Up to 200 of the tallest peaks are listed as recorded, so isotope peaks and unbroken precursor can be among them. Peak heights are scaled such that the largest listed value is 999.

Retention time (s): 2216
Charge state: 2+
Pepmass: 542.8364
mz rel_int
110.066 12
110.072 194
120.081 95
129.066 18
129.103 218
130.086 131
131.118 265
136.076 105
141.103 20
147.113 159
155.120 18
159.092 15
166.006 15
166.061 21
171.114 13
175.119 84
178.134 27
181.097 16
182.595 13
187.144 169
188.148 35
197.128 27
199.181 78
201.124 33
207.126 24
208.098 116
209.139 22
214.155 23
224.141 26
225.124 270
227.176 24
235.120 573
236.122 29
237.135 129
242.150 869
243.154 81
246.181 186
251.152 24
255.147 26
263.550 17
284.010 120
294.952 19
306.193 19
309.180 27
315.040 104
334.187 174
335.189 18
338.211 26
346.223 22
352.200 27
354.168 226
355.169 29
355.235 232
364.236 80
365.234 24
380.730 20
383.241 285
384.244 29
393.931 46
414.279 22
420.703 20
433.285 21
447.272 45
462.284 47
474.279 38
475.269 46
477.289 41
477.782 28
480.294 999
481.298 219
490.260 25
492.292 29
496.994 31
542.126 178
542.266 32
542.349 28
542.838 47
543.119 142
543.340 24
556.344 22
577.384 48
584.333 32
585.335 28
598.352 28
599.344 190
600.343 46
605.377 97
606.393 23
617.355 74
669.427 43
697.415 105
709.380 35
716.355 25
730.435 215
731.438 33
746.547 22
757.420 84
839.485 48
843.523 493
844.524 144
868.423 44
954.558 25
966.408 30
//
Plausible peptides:
1. LQLLHPHVK (0.99)
PTMs: none
Source protein: Microprocessor complex subunit DGCR8 (DGCR8, Q8WYQ5)
Protein positions: 681-689
Species: Homo sapiens
Precursor neutral mass: 1083.658 Da
Fragment annotation:
147.113 y1+
246.181 y2+
383.241 y3+
480.294 y4+
617.355 y5+
309.180 y5++
730.435 y6+
843.523 y7+
242.150 b2+
355.235 b3+
605.377 b5+
839.485 b7+
129.103 y1-H2O+
130.086 y1-NH3+
462.284 y4-H2O+
954.558 y8-NH3+
477.782 y8-NH3++
224.141 b2-H2O+
225.124 b2-NH3+
338.211 b3-NH3+
214.155 a2+
577.384 a5+
542.838 parent++
199.181 int(LL-CO)
207.126 int(HP-CO)
209.139 int(HV-CO)
227.176 int(LL)
235.120 int(HP)
237.135 int(HV)
251.152 int(LH)
334.187 int(PHV)
364.236 int(LLH)
492.292 int(QLLH)
110.072 immonium H
236.122 int(HP) isotope
243.154 b2+ isotope
335.189 int(PHV) isotope
384.244 y3+ isotope
481.298 y4+ isotope
543.340 parent++ isotope
731.438 y6+ isotope
844.524 y7+ isotope

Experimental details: The material is from Homo sapiens. Fragmentation was carried out by HCD.